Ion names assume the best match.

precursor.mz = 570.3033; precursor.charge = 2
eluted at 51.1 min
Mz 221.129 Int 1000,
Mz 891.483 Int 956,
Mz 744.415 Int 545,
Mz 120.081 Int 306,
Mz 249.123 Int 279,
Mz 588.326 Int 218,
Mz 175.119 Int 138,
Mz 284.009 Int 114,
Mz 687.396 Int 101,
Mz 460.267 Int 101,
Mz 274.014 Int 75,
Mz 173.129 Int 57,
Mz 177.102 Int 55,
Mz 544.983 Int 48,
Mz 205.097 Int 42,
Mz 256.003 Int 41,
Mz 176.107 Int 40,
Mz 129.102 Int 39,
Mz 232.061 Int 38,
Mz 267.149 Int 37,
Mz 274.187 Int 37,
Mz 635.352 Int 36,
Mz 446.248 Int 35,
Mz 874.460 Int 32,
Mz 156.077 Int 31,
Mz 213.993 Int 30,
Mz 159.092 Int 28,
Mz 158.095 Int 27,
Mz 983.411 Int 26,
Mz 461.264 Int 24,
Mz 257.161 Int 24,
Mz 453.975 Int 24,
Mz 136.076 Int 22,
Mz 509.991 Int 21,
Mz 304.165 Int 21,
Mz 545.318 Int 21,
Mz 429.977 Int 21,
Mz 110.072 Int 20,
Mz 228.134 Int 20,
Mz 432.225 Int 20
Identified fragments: 175.119 -> y1 +R; 274.187 -> y2 +V; 460.267 -> y3 +W; 588.326 -> y4 +Q; 687.396 -> y5 +V; 744.415 -> y6 +G; 891.483 -> y7 +F; 446.248 -> y7++; 249.123 -> b2 +TF; 158.095 -> y1-NH3; 257.161 -> y2-NH3; 874.460 -> y7-NH3; 221.129 -> a2; 177.102 -> int FG-CO; 205.097 -> int FG; 228.134 -> int VQ; 304.165 -> int FGV; 432.225 -> int FGVQ; 120.081 -> imm. F; 159.092 -> imm. W
Plausible peptides:
1. TFFGVQWVR (very high)
Elemental formula: C56H78N14O12
Precursor mass error: -0.3 ppm
Explained intensity: 84%
Protein: CD70 antigen (CD70, P32970)
Location: 184-192
Precursor neutral mass: 1138.592 Da

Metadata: Material from Homo sapiens was analysed. The fragments were produced by HCD.